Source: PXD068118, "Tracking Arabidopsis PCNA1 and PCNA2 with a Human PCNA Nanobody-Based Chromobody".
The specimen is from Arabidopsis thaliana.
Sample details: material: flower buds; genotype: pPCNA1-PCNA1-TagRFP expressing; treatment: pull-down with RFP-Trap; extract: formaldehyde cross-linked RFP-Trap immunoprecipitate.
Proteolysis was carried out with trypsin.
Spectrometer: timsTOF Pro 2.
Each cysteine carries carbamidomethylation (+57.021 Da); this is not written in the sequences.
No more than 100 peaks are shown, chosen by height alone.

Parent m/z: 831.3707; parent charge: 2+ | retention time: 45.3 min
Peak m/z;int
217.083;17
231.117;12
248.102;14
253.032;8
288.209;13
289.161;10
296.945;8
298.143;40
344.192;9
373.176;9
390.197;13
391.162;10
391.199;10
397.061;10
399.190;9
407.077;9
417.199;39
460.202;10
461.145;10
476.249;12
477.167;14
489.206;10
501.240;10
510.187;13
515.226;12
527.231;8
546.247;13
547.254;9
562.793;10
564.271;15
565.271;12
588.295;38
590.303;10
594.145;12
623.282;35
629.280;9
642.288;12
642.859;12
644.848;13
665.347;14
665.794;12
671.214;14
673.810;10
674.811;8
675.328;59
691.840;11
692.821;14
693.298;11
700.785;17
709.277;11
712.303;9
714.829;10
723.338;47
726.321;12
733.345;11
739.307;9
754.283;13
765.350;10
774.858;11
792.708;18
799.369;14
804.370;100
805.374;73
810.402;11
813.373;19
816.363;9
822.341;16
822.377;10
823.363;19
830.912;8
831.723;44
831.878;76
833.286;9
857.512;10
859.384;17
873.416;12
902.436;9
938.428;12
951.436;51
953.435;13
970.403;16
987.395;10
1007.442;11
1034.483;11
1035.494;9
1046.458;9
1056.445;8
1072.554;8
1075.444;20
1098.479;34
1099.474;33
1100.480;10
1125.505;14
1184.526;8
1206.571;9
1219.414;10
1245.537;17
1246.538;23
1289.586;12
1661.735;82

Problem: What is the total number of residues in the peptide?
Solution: Its length is 14 residues.

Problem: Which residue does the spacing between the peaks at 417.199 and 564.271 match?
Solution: The separation is 147.072, consistent with phenylalanine (F) at residue mass 147.068.

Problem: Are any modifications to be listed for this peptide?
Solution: Yes, this peptide has oxidation on M6.

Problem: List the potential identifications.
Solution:
* DTVTFM[Oxidation]FESPTQDK, probability 0.99

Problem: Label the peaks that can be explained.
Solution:
* 217.083 = b_2
* 298.143 = b_3-H2O
* 373.176 = y_3-NH3
* 390.197 = y_3
* 399.190 = b_4-H2O
* 417.199 = b_4
* 546.247 = b_5-H2O
* 547.254 = b_5-H2O M+1
* 564.271 = b_5
* 588.295 = y_5
* 623.282 = y_10++
* 673.810 = y_11++
* 675.328 = y_6
* 693.298 = b_6-H2O
* 714.829 = y_12-NH3++
* 723.338 = y_12++
* 765.350 = y_13-NH3++
* 799.369 = precursor-CH4SO++
* 804.370 = y_7
* 805.374 = y_7 M+1
* 822.377 = precursor-H2O++
* 951.436 = y_8
* 987.395 = b_8
* 1034.483 = y_9-CH4SO
* 1035.494 = y_9-CH4SO M+1
* 1056.445 = b_9-H2O
* 1098.479 = y_9
* 1099.474 = y_9 M+1
* 1100.480 = y_9 M+2
* 1245.537 = y_10
* 1246.538 = y_10 M+1
* 1661.735 = precursor

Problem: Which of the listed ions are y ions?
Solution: y3, y5, y6, y7, y8, y9, y10, y11 and y12.

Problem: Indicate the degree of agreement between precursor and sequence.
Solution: The theoretical value, m/z 831.3718, yields a relative error of -1.3 ppm.